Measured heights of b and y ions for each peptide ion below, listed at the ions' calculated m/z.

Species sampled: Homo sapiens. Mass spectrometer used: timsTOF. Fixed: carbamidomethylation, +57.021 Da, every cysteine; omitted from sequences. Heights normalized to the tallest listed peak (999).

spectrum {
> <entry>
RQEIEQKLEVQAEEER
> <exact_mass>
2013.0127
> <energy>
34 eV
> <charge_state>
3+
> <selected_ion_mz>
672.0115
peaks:
304.162 <523> y2; 414.210 <444> b3; 433.204 <365> y3; 513.291 <761> b8²⁺; 527.294 <555> b4
551.772 <999> y9²⁺; 562.247 <563> y4; 577.812 <634> b9²⁺; 615.820 <761> y10²⁺; 633.284 <476> y5
656.336 <468> b5; 679.849 <500> y11²⁺; 691.375 <507> b11²⁺; 744.370 <484> y12²⁺; 761.342 <460> y6
784.395 <95> b6; 860.411 <333> y7; 912.490 <563> b7; 920.458 <357> b15²⁺; 989.453 <698> y8
1025.574 <365> b8; 1102.537 <71> y9
}

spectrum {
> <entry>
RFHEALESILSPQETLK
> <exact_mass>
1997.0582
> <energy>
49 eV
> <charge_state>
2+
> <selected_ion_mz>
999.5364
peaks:
490.287 <999> y4; 618.346 <444> y5; 641.315 <404> b5; 715.398 <460> y6; 802.430 <420> y7
883.442 <785> b7; 1196.642 <341> b10; 1283.674 <507> b11
}

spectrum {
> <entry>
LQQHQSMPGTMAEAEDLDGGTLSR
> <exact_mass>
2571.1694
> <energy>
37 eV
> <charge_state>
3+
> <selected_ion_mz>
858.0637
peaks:
242.150 <377> b2; 262.151 <110> y2; 375.235 <301> y3; 476.283 <361> y4; 507.267 <251> b4
531.757 <402> y10²⁺; 533.304 <341> y5; 554.764 <422> b10²⁺; 567.275 <381> y11²⁺; 590.326 <452> y6
620.284 <402> b11²⁺; 631.797 <542> y12²⁺; 635.326 <346> b5; 655.803 <582> b12²⁺; 667.315 <271> y13²⁺
705.353 <999> y7; 720.324 <397> b13²⁺; 722.358 <582> b6; 732.835 <552> y14²⁺; 755.842 <361> b14²⁺
818.437 <542> y8; 853.398 <693> b7; 860.396 <527> y17²⁺; 877.877 <321> b16²⁺; 925.917 <367> y18²⁺
933.464 <803> y9; 934.419 <432> b17²⁺; 991.933 <100> b18²⁺; 1007.473 <211> b9; 1062.506 <447> y10
1099.478 <341> b21²⁺; 1101.991 <356> y21²⁺; 1108.520 <211> b10; 1133.543 <186> y11; 1239.561 <316> b11
1310.598 <251> b12; 1333.623 <181> y13; 1439.641 <341> b13
}

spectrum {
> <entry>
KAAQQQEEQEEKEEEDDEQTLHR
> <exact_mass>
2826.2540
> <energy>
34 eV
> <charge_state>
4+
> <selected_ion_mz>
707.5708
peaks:
425.262 <539> y3; 526.310 <880> y4; 654.368 <394> y5; 655.352 <118> b6; 784.395 <302> b7
957.919 <999> y15²⁺
}

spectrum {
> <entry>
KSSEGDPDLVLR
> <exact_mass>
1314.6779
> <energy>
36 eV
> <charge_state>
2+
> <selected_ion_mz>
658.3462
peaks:
288.203 <611> y2; 500.355 <999> y4; 604.257 <472> b6; 701.310 <629> b7; 712.435 <805> y6
816.337 <888> b8; 884.484 <833> y8; 1013.526 <629> y9; 1100.558 <647> y10; 1187.590 <416> y11
}

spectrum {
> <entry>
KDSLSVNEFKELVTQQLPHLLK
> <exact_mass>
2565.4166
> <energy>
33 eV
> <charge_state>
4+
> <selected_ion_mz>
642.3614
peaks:
373.281 <46> y3; 437.219 <819> b8²⁺; 444.245 <328> b4; 531.277 <113> b5; 607.393 <999> y5
630.346 <420> b6; 695.864 <471> b12²⁺; 720.477 <389> y6; 744.389 <143> b7; 745.398 <323> b13²⁺
847.504 <410> y14²⁺; 859.952 <282> b15²⁺; 873.431 <154> b8; 980.523 <343> b17²⁺; 1018.581 <405> y17²⁺
1062.097 <338> y18²⁺
}